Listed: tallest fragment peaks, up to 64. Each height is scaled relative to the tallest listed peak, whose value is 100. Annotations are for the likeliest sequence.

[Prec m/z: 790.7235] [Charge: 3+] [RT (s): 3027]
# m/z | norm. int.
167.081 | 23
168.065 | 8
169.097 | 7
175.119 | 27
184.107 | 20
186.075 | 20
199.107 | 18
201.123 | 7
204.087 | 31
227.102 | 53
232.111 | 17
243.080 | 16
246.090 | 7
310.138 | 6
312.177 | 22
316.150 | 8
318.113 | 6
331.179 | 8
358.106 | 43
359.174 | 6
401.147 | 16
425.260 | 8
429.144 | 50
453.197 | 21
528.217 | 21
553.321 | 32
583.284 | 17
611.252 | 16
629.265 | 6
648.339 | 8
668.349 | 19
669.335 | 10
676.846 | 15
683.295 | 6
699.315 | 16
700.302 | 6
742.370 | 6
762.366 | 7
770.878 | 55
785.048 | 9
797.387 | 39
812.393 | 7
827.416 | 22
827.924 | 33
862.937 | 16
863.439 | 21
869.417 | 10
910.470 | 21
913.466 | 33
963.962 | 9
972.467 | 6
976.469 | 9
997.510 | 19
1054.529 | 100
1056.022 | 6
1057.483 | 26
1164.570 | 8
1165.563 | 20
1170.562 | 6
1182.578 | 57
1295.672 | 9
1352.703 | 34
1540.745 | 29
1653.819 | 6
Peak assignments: 175.12 is y1 +R, 312.18 is y2 +H, 425.26 is y3 +L, 553.32 is y4 +Q, 668.35 is y5 +D, 797.39 is y6 +E, 910.47 is y7 +L, 997.51 is y8 +S, 1054.53 is y9 +G, 1182.58 is y10 +Q, 1295.67 is y11 +L, 648.34 is y11^2, 1352.70 is y12 +G, 676.85 is y12^2, 742.37 is y13^2 +M, 1540.75 is y14 +G, 770.88 is y14^2, 1653.82 is y15 +I, 827.42 is y15^2, 862.94 is y16^2 +A, 913.47 is y17^2 +T, 1056.02 is y20^2 +DAV, 1164.57 is y10-H2O, 1165.56 is y10-NH3, 583.28 is y10-NH3^2, 762.37 is y14-NH3^2, 243.08 is b2-NH3, 358.11 is b3-NH3, 429.14 is b4-NH3, 528.22 is b5-NH3, 629.27 is b6-NH3, 699.32 is b7-H2O, 700.30 is b7-NH3, 812.39 is b8-H2O, 869.42 is b9-H2O, 1057.48 is b11-H2O, 1170.56 is b12-H2O, 232.11 is a2, 785.05 is precursor-NH3^3, 201.12 is VT internal, 246.09 is GMG internal, 318.11 is MDA internal, 359.17 is IGMG internal, 827.92 is y15^2 13C, 863.44 is y16^2 13C
Top hit: QMDAVTAIGMGLQGSLEDQLHR (99%)
Formula: C98H164N30O34S2
Backbone bonds with an ion: 18 of 21
Order not fixed by the main ion series: Q1-M2, D3-V5

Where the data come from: Recorded for this sample: material: salivary glands (mature females); extract: soluble protein, trypsin digest. For digestion, trypsin was used. Data were collected on Q Exactive Plus.